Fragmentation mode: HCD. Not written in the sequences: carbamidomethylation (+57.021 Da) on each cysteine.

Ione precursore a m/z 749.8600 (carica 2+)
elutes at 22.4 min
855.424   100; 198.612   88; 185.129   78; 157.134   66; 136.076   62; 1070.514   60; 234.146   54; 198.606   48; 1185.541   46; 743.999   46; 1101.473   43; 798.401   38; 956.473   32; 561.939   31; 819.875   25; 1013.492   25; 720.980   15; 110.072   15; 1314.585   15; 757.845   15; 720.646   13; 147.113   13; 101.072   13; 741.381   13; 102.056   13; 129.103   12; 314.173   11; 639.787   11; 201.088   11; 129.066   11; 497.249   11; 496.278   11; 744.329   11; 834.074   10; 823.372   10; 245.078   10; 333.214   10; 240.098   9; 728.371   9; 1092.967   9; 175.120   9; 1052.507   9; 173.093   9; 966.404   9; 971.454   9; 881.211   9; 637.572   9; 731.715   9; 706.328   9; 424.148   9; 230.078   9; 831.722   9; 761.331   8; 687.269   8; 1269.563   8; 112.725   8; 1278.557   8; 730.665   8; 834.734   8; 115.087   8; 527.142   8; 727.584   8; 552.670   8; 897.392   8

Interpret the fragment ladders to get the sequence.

Precursor m/z 749.8600 at 2+ works out to 1497.705 Da neutral mass.

In the y series, reading runs from the C-terminus and begins at water plus a proton (19.018):
y1 147.113: +128.095 = K
y2 234.146: +87.033 = S
y3 333.214: +99.068 = V
y4 496.278: +163.064 = Y
y 741.381: +245.103 = perhaps M + N (order unknown)
y 798.401: +57.020 = G
y 855.424: +57.023 = G
y 956.473: +101.049 = T
y 1013.492: +57.019 = G
y 1070.514: +57.022 = G
y 1185.541: +115.027 = D
y 1314.585: +129.044 = E
Mass difference, last y ion to MH+: 184.13 = perhaps A + L/I (order unknown)

Beginning at a proton (1.007), read the b ions from the N-terminus:
b2 185.129: +184.122 = perhaps A + L/I (order unknown)
b3 314.173: +129.044 = E

Partial sequence: <184.122>EDGGTGG<245.103>YVSK.

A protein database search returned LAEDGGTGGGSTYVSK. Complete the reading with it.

The gap of 184.122 is LA, calculated 184.121.
The gap of 245.103 is GST, calculated 245.101.
Peptide mass: 1497.695 Da (calculated).

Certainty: 0.99
Marked peaks:
147.113	y1
234.146	y2
333.214	y3
496.278	y4
741.381	y7
798.401	y8
855.424	y9
956.473	y10
1013.492	y11
1070.514	y12
1185.541	y13
1314.585	y14
185.129	b2
314.173	b3
129.103	y1-H2O
1052.507	y12-H2O
157.134	a2
173.093	internal-AE-CO
201.088	internal-AE
230.078	internal-DGG
245.078	internal-ED
102.056	Imm-E
136.076	Imm-Y